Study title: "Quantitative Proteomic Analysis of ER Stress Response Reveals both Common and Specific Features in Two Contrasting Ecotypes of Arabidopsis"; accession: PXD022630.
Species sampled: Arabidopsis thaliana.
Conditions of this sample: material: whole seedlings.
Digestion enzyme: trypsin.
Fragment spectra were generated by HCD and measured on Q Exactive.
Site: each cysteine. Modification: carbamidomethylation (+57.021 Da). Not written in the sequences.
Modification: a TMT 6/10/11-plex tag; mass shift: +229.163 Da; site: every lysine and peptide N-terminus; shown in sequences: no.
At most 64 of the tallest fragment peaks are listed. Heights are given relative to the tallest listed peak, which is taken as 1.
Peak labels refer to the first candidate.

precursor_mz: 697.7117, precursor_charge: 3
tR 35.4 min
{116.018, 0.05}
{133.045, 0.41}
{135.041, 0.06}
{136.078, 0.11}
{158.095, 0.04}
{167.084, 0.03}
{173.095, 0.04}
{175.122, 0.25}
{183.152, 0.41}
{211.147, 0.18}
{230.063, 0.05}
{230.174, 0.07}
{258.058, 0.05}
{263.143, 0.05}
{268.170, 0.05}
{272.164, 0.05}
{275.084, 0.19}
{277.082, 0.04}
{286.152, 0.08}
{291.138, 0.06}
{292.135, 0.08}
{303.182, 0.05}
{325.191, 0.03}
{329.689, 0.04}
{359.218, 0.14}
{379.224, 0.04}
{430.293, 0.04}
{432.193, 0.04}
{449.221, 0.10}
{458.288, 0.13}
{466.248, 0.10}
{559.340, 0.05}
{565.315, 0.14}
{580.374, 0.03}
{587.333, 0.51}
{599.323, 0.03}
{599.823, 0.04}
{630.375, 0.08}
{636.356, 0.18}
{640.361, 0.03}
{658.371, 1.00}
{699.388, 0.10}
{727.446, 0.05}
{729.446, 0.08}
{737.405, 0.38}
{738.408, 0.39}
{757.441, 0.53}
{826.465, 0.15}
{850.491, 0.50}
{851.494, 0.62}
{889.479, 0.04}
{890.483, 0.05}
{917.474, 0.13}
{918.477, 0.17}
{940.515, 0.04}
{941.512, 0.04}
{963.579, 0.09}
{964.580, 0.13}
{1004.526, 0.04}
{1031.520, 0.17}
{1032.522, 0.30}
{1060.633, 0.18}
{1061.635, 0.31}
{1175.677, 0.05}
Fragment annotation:
133.05 imm C(cam)
136.08 imm Y
158.10 y1-NH3
173.10 internal-TA
175.12 y1
183.15 internal-PI-CO
211.15 internal-PI
230.17 cleaved tag
263.14 internal-VY
272.16 internal-TAV
275.08 internal-CN
286.15 y2-NH3
292.14 internal-YQ
303.18 y2
325.19 internal-NPI
359.22 b1
430.29 a2
449.22 y3-NH3
458.29 b2
466.25 y3
559.34 a3
565.32 y4
587.33 b3
630.38 a4
636.36 y5
640.36 b4-H2O
658.37 b4
729.45 a5
737.41 y6
757.44 b5
850.49 y7
889.48 a6
917.47 b6
963.58 y8
1031.52 b7
1060.63 y9
Best hit: EVEAVCNPIITAVYQR [0.99]
PTMs: only the fixed ones; Elemental formula: C89[13C]4H152N23[15N]O28S; Monoisotopic mass: 2090.1033 Da; Error: +4.8 ppm; Backbone bonds with an ion: 15 of 15; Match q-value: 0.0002